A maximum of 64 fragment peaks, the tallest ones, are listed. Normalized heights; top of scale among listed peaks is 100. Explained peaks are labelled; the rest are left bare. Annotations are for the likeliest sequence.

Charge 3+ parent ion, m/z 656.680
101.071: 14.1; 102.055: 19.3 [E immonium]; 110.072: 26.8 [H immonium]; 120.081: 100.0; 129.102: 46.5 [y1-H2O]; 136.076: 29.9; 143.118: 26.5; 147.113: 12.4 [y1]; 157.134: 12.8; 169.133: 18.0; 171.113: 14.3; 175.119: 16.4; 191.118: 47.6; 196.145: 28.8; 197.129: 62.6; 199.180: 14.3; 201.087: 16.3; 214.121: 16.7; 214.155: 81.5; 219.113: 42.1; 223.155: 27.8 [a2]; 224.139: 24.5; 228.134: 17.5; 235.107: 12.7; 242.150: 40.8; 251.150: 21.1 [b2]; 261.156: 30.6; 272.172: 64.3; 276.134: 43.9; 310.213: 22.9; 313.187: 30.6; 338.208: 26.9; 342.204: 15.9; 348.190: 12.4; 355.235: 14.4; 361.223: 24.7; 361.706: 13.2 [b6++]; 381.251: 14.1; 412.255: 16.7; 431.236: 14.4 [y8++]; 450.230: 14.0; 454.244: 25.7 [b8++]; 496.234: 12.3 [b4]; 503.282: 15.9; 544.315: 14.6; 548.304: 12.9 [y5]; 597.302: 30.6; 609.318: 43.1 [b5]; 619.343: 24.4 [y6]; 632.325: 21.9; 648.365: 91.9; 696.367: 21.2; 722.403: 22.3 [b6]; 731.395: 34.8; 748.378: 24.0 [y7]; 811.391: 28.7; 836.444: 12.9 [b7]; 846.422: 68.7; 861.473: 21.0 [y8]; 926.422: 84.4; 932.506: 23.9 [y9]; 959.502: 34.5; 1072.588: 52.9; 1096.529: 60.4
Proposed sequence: HIMNLLNAEALEAASKDK
Conf.: 99%
Alternatives: none found
Modified residues: none; Monoisotopic mass: 1967.0146 Da; Matched intensity: 21%; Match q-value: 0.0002; Neutral mass: 1967.018 Da; Residues the ladder does not order: H1-I2, M3-N4, A14-D17

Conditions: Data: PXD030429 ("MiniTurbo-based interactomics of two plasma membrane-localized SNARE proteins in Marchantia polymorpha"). The sample material stems from Marchantia polymorpha. The protein sample was treated with trypsin for digestion. Acquisition: HCD on Q Exactive.